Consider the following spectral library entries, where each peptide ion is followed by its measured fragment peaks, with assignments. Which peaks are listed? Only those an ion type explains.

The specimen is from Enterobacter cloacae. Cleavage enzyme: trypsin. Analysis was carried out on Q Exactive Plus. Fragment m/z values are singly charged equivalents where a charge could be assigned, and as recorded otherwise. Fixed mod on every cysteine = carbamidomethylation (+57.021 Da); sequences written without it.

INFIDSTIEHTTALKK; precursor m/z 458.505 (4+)
  129.103|100 "y1-H2O+"
  130.087|37 "y1-NH3+"
  147.113|52 "y1+"
  228.135|54 "b2+"
  375.201|39 "b3+"
  661.430|25 "y6+"
  798.483|45 "y7+"
  909.521|21 "y8-H2O+"
  927.529|43 "y8+"
  1040.613|34 "y9+"
  1141.662|19 "y10+"
  1228.695|30 "y11+"
  1343.717|38 "y12+"
ID confidence: confident, 99%

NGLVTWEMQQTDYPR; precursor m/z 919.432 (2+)
  159.092|4 "imm(W)"
  172.072|21 "b2+"
  175.119|6 "y1+"
  257.161|11 "a3+"
  267.145|3 "b3-H2O+"
  268.129|4 "b3-NH3+"
  272.172|17 "y2+"
  285.156|66 "b3+"
  288.136|3 "int TW"
  384.225|7 "b4+"
  435.236|24 "y3+"
  467.264|3 "b5-H2O+"
  485.277|3 "b5+"
  550.264|6 "y4+"
  651.311|10 "y5+"
  653.339|4 "b6-H2O+"
  779.369|12 "y6+"
  890.406|3 "y7-NH3+"
  907.428|16 "y7+"
  1038.468|35 "y8+"
  1149.498|5 "y9-H2O+"
  1167.513|47 "y9+"
  1353.591|49 "y10+"
  1437.617|5 "y11-NH3+"
  1454.640|100 "y11+"
  1553.707|35 "y12+"
ID confidence: confident, 99%

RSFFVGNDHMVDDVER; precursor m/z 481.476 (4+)
  157.098|7 "int VG"
  175.119|28 "y1+"
  304.161|10 "y2+"
  363.215|20 "a3+"
  391.209|55 "b3+"
  403.231|22 "y3+"
  424.158|10 "int GNDH"
  510.284|52 "a4+"
  518.256|14 "y4+"
  538.279|100 "b4+"
  633.285|21 "y5+"
  732.352|38 "y6+"
  863.392|48 "y7+"
  1000.448|7 "y8+"
  1268.533|10 "y11-H2O+"
  1286.544|68 "y11+"
  1385.611|16 "y12+"
ID confidence: confident, 99%

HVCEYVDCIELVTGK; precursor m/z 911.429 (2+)
  129.103|45 "y1-H2O+"
  136.076|37 "imm(Y)"
  204.135|24 "y2+"
  209.140|100 "a2+"
  237.136|90 "b2+"
  305.182|74 "y3+"
  404.251|24 "y4+"
  788.344|28 "b6+"
  1034.516|23 "y9+"
  1063.411|19 "b8+"
  1305.521|34 "b10+"
  1306.542|23 "b10+ M+1"
  1585.724|98 "y13+"
ID confidence: confident, 99%

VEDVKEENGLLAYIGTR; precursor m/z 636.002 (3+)
  136.076|34 "imm(Y)"
  175.119|25 "y1+"
  201.124|17 "a2+"
  229.118|15 "b2+"
  333.189|24 "y3+"
  344.147|7 "b3+"
  446.273|27 "y4+"
  592.307|6 "y5-NH3+"
  609.338|56 "y5+"
  680.374|100 "y6+"
  793.459|57 "y7+"
  1000.462|23 "b9+"
  1085.553|13 "a10+"
  1096.528|8 "b10-NH3+"
  1113.544|15 "b10+"
ID confidence: confident, 99%